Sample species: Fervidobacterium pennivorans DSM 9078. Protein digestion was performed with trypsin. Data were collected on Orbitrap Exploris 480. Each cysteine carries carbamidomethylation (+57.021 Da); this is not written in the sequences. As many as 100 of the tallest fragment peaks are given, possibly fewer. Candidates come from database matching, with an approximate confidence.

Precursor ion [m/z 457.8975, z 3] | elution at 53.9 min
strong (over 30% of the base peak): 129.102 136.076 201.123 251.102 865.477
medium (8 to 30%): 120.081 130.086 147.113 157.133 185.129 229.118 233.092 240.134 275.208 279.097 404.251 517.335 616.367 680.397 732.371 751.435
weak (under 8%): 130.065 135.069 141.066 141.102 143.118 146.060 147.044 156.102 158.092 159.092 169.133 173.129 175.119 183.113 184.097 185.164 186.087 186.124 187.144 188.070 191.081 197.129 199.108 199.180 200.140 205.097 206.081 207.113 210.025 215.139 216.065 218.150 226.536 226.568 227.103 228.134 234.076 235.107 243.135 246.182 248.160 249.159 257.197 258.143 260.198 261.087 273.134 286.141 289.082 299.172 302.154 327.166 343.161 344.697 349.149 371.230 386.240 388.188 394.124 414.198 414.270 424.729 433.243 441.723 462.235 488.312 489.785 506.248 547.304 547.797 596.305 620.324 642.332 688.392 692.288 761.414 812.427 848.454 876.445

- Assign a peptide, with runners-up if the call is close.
  DYDINAYIEKK [very high]

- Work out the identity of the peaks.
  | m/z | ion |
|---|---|
| 129.102 | y1-H2O |
| 130.086 | y1-NH3 |
| 136.076 | Imm-Y |
| 147.113 | y1 |
| 158.092 | internal NA-CO |
| 186.087 | internal NA |
| 200.140 | internal IN-CO |
| 201.123 | internal DI-CO |
| 207.113 | internal AY-CO |
| 215.139 | internal IE-CO |
| 228.134 | internal IN |
| 229.118 | internal DI |
| 235.107 | internal AY |
| 240.134 | internal EK-H2O |
| 243.135 | internal IE |
| 251.102 | a2 |
| 257.197 | y2-H2O |
| 258.143 | internal EK |
| 261.087 | b2-H2O |
| 275.208 | y2 |
| 279.097 | b2 |
| 299.172 | internal INA |
| 343.161 | internal DIN |
| 349.149 | internal NAY |
| 371.230 | internal IEK |
| 386.240 | y3-H2O |
| 394.124 | b3 |
| 404.251 | y3 |
| 414.198 | internal DINA |
| 424.729 | y7-NH3²⁺ |
| 433.243 | y7²⁺ |
| 462.235 | internal INAY |
| 489.785 | y8²⁺ |
| 517.335 | y4 |
| 680.397 | y5 |
| 692.288 | b6 |
| 751.435 | y6 |
| 848.454 | y7-NH3 |
| 865.477 | y7 |

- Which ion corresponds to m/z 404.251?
  Assignment for m/z 404.251: y3, i.e. the last 3 residues (EKK), charge 1+.

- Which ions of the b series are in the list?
  b2, b3 and b6.